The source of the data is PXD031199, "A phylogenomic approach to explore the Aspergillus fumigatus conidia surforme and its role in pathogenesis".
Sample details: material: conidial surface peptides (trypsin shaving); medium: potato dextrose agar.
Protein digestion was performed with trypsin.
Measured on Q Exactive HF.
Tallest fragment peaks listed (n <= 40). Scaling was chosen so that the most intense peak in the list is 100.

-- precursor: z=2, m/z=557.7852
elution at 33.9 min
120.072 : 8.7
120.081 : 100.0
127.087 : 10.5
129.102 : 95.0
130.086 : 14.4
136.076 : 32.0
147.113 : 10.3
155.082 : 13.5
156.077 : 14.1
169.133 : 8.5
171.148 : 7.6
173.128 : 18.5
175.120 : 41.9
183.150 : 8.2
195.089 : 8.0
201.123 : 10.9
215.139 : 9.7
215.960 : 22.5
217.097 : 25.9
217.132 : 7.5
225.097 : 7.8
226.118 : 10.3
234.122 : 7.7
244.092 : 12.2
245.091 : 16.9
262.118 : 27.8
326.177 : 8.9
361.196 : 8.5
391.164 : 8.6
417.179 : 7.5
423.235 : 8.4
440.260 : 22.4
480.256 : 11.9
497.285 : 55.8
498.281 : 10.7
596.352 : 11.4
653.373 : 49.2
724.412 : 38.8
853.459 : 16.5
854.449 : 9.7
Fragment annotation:
175.120 → y1 +R
440.260 → y4 +PPA
497.285 → y5 +G
596.352 → y6 +V
653.373 → y7 +G
724.412 → y8 +A
853.459 → y9 +E
262.118 → b2 +FN
391.164 → b3 +E
423.235 → y4-NH3
480.256 → y5-NH3
245.091 → b2-NH3
234.122 → a2
127.087 → internal GP-CO
155.082 → internal GP
244.092 → internal NE
120.081 → imm(F)
Candidate sequences:
#1 FNEAGVGPPAR - very strong, 99%
Mods: none | Molecular formula: C49H75N15O15 | Cleavages seen: 7 of 10 | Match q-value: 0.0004 | Observed mass: 1113.556 Da | Termini: one end was not made by the enzyme | Order not shown by the fragments: F1-N2, P8-A10